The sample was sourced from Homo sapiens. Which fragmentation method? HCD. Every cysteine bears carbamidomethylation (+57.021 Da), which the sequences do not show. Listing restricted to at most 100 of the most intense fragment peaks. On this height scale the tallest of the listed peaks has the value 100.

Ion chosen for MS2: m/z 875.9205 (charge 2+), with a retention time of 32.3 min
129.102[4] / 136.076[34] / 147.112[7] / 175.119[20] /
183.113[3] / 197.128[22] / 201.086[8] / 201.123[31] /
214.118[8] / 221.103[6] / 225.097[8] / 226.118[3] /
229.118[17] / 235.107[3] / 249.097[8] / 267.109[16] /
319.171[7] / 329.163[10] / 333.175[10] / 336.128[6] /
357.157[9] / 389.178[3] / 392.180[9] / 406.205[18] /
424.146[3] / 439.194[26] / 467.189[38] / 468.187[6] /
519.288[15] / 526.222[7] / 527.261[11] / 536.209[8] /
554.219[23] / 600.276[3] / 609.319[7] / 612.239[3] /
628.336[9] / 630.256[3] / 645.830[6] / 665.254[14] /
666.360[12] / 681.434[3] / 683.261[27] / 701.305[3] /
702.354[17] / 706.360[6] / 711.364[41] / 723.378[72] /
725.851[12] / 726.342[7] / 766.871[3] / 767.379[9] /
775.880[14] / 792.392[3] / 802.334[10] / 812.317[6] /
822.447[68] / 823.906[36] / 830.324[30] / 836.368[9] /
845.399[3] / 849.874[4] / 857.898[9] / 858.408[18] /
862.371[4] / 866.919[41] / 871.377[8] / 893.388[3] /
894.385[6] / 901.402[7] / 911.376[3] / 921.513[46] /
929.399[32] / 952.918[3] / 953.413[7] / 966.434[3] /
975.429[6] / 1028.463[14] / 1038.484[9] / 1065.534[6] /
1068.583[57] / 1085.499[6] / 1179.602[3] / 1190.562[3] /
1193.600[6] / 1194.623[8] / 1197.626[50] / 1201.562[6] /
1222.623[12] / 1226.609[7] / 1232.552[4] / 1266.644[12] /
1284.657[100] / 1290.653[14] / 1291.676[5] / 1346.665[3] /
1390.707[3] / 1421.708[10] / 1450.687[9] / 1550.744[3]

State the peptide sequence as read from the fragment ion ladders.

The precursor m/z of 875.9205 at charge 2+ translates to a neutral mass of 1749.826 Da.

y ladder from the C-terminus, baseline water + proton = 19.018:
y1 175.119: +156.101 = R
y3 319.171: +144.052 = possibly G + S (order not shown)
y4 406.205: +87.034 = S
y5 519.288: +113.083 = L/I
y6 666.360: +147.072 = F
y7 723.378: +57.018 = G
y8 822.447: +99.069 = V
y9 921.513: +99.066 = V
y10 1068.583: +147.070 = F
y11 1197.626: +129.043 = E
y12 1284.657: +87.031 = S
y13 1421.708: +137.051 = H
y14 1550.744: +129.036 = E
Difference between MH+ and the last y ion: 200.09 = possibly A + E (order not shown)

b ladder, read from the N-terminal end, beginning with a proton (1.007):
b2 201.086: +200.079 = possibly A + E (order not shown)
b4 467.189: +266.103 = possibly E + H (order not shown)
b5 554.219: +87.030 = S
b6 683.261: +129.042 = E
b7 830.324: +147.063 = F
b8 929.399: +99.075 = V
b9 1028.463: +99.064 = V
b10 1085.499: +57.036 = G
b11 1232.552: +147.053 = F

Sequence with mass gaps: <200.079>EHSEFVVGFLS<144.052>R. Read L as L or I.

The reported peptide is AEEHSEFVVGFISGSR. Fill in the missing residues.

- AE: calculated 200.080, observed 200.079
- GS: calculated 144.053, observed 144.052
Peptide mass: 1749.832 Da (calculated).

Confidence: very high
Matched peaks:
mz,ion
175.12,y1
319.17,y3
406.21,y4
519.29,y5
666.36,y6
723.38,y7
822.45,y8
921.51,y9
1068.58,y10
1197.63,y11
1284.66,y12
1421.71,y13
711.36,y13^2
1550.74,y14
775.88,y14^2
201.09,b2
467.19,b4
554.22,b5
683.26,b6
830.32,b7
929.40,b8
1028.46,b9
1085.50,b10
1232.55,b11
389.18,y4-17
706.36,y7-17
1179.60,y11-18
1266.64,y12-18
702.35,y13-18^2
766.87,y14-18^2
767.38,y14-17^2
536.21,b5-18
665.25,b6-18
812.32,b7-18
911.38,b8-18
439.19,a4
526.22,a5
802.33,a7
901.40,a8
866.92,prec-18^2
183.11,internal IS-18
201.12,internal IS
225.10,internal HS
249.10,internal EH-18
267.11,internal EH